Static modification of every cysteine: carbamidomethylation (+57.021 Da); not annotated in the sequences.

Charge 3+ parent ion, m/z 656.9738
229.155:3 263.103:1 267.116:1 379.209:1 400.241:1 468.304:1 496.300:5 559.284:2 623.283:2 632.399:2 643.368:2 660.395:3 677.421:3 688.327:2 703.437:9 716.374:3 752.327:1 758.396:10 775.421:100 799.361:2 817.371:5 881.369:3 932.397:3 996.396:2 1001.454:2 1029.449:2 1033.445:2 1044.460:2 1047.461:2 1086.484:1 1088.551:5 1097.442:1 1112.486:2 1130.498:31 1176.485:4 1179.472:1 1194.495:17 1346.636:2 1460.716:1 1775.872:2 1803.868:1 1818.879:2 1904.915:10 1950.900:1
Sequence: RRSIFDPTDEEARTEM(ox) (prob. 99%)
Precursor mass error: -0.6 ppm; Cleavages seen: 9 of 15; Source protein: Hydroxyacid-oxoacid transhydrogenase, mitochondrial (hphd-1, Q9U2M4); Location: 292-307; Specificity: one end was not made by the enzyme
Identified fragments: 775.421 b6; 1130.498 y10-64; 1194.495 y10; 758.396 b6-17; 817.371 y7-64; 1088.551 b9; 496.300 b4-17; 1176.485 y10-18; 881.369 y7; 660.395 b5; 932.397 y8-64; 559.284 y5-64; 632.399 a5; 996.396 y8; 688.327 y6-64; 643.368 b5-17; 1033.445 y9-64; 1775.872 a15; 1346.636 b11; 623.283 y5; 400.241 b3; 1097.442 y9; 263.103 FD internal; 752.327 y6; 379.209 b6-18(2+); 1803.868 b15

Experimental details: Derived from Caenorhabditis elegans. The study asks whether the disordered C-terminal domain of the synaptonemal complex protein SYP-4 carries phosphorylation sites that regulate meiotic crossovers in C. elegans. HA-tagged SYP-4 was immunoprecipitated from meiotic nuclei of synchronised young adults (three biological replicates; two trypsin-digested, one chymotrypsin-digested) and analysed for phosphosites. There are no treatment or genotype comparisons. Peptides were produced with chymotrypsin as the protease.